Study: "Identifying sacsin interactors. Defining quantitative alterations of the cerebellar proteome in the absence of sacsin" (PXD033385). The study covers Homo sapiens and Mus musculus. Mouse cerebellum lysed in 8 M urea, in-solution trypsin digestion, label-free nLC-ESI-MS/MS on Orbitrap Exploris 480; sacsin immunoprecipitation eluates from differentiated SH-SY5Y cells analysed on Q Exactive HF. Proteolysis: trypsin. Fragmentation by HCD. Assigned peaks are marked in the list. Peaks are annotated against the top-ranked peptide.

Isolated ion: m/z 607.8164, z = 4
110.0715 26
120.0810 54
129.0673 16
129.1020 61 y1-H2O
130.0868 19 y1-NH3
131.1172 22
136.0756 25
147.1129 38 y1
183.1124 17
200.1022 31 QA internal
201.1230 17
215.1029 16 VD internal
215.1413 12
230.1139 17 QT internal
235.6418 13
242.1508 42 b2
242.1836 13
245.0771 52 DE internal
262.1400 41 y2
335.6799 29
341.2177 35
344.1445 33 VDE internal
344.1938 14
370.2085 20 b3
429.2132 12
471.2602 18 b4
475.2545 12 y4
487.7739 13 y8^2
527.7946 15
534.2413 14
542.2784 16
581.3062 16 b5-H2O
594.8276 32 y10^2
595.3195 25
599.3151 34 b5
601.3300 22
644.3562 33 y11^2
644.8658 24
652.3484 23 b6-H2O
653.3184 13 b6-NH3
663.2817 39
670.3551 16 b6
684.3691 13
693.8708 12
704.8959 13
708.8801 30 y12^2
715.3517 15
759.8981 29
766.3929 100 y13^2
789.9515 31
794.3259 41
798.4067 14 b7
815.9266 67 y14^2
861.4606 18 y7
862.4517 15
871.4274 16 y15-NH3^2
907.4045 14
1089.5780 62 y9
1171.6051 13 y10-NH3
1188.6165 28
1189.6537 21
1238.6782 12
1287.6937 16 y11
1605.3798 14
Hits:
- LQQTQAQVDEVVDIMRVNVDK | 99%
Elemental formula: C102H174N30O36S | Error: -2.6 ppm | Cleavages seen: 16 of 20 | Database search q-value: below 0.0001 | Neutral mass: 2427.236 Da
Probably co-isolated: KLLEDRVAEFTTNLMEEEEK/4 at m/z 606.80, with 534.2413 is y4; 663.2817 is y5; 794.3259 is y6; 907.4045 is y7